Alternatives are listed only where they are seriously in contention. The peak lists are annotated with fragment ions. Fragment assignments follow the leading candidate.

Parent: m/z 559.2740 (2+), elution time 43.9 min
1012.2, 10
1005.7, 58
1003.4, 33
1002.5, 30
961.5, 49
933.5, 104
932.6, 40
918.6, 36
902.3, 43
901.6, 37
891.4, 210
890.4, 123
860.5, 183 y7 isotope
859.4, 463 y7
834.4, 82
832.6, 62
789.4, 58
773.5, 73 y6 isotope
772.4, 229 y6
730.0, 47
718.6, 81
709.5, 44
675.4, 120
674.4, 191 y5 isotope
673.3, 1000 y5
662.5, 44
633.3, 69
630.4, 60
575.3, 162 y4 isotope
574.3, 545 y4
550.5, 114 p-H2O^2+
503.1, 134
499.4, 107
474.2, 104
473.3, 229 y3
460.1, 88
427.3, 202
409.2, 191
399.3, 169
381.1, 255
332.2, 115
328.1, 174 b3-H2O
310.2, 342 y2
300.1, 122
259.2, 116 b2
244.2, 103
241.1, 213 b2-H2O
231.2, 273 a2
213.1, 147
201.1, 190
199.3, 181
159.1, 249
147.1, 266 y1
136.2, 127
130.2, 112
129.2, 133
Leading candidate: EESVVTYYK (high, 99%)
PTMs: none
Chemical formula: C51H76N10O18
Monoisotopic mass: 1116.5339 Da
Bonds covered: 7 of 8
From protein: Exosome RNA helicase MTR4 (mtrex, Q6P7X6)
Measured neutral mass: 1116.533 Da
Stretches of unproven order: none

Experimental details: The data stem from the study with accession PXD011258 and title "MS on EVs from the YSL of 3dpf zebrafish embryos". The sample was obtained from Danio rerio. The sample: material: extracellular vesicles. The enzyme used for digestion was trypsin. The mass spectrometer used was LTQ Orbitrap, with HCD as the fragmentation method. MS2 resolution: low (0.5 m/z tolerance).